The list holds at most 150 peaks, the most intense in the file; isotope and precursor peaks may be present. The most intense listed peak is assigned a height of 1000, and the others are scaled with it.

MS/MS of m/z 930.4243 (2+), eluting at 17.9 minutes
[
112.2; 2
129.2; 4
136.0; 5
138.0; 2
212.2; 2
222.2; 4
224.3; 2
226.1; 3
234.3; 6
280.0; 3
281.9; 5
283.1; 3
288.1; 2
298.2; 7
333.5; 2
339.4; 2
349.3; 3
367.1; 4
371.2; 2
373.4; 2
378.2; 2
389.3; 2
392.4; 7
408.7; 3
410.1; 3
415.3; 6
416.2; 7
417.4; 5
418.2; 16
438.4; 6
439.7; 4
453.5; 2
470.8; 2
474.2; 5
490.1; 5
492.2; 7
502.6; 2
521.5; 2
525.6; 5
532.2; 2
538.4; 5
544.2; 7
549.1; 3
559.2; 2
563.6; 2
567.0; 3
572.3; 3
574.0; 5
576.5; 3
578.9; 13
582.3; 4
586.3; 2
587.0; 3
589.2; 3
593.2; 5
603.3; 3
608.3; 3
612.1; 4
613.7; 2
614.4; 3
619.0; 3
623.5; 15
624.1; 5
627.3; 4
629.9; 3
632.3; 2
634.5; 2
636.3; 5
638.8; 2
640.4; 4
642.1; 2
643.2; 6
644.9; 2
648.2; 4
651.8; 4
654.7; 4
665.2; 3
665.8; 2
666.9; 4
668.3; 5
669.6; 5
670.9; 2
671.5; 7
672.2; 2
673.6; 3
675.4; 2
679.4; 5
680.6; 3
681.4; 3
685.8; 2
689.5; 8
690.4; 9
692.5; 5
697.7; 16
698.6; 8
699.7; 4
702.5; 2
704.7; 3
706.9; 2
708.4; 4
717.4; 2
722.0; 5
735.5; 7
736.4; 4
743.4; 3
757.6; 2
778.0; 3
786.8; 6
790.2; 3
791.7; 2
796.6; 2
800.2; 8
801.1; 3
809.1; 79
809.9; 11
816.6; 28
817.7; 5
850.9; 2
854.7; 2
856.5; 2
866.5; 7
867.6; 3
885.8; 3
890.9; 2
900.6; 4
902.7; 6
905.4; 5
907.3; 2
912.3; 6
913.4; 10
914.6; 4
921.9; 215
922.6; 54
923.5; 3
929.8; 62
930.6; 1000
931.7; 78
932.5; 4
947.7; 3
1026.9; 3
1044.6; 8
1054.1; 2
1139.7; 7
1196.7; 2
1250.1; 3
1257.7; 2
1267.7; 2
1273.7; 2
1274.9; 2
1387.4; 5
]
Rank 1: QDFGQQPQDGRENQGR, 98%
Explained intensity: 7%; Bonds covered: 5 of 15; Observed mass: 1858.834 Da; Order taken from the database: G4-Q5, Q6-D9, G10-R16
Fragment annotation:
- 816.6: y7
- 643.2: y11++
- 735.5: y13++
- 809.1: y14++
- 866.5: y15++
- 1044.6: b9
- 1139.7: y10-NH3
- 817.7: y7 iso1

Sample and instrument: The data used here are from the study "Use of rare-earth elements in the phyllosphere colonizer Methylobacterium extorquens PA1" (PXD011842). Sample species: Methylorubrum extorquens PA1. Experimental condition: strain: PA1; material: bacterial cells. Peptides were generated by digestion with trypsin. Run on Orbitrap Fusion, fragmented with HCD. Fragment masses are of low resolution, good to about 0.5 m/z.